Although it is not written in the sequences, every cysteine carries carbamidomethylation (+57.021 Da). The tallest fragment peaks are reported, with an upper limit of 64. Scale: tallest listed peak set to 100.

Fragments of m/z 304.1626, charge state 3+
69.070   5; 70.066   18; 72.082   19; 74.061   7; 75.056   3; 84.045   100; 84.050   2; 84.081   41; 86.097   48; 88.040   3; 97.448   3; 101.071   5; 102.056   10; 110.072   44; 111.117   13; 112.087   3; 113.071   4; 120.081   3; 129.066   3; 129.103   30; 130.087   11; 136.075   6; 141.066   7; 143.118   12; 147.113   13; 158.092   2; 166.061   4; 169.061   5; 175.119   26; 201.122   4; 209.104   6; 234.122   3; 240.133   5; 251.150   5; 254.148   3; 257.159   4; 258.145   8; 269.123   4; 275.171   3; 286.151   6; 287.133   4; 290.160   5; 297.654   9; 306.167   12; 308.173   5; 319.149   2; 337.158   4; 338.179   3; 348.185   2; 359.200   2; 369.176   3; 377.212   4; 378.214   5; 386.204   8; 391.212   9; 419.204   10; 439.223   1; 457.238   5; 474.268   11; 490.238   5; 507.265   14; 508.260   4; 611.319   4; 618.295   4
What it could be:
- EGIHAQQK | firm, 99%
PTMs: none
Theoretical neutral mass: 909.4668 Da
Mass error: -0.9 ppm
Intensity explained: 65%
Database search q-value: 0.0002
Protein: Alpha-S1-casein (CSN1S1, P02662)
Species: Bos taurus
Observed mass: 909.466 Da
Order taken from the database: G2-I3
Explained peaks: 84.045 imm(E-H2O); 86.097 imm(L/I); 110.072 imm(H); 84.081 imm(K-NH3); 129.103 y1-H2O; 147.113 y1; 306.167 y5++; 474.268 y4; 130.087 y1-NH3; 419.204 b4-H2O; 102.056 a1; 391.212 y7++; 297.654 y5-NH3++; 258.145 y2-NH3; 386.204 y3-NH3; 74.061 y1++; 169.061 b2-H2O; 308.173 int GIH; 101.071 imm(Q); 457.238 y4-NH3; 490.238 b5-H2O; 611.319 y5; 508.260 b5; 257.159 y2-H2O; 618.295 b6-H2O; 275.171 y2

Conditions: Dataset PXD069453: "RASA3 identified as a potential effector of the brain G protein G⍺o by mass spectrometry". Biological source: Mus musculus. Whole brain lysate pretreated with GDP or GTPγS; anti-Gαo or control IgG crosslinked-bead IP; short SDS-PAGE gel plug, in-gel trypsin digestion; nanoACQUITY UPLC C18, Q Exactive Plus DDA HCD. Recorded for this sample: material: whole brain lysate immunoprecipitate; treatment: anti-Gαo IP, GDP; dose: 100 µM nucleotide; extract: gel plug in-gel tryptic digest. Protein cleavage by trypsin. Instrument = Q Exactive Plus; fragmentation = HCD.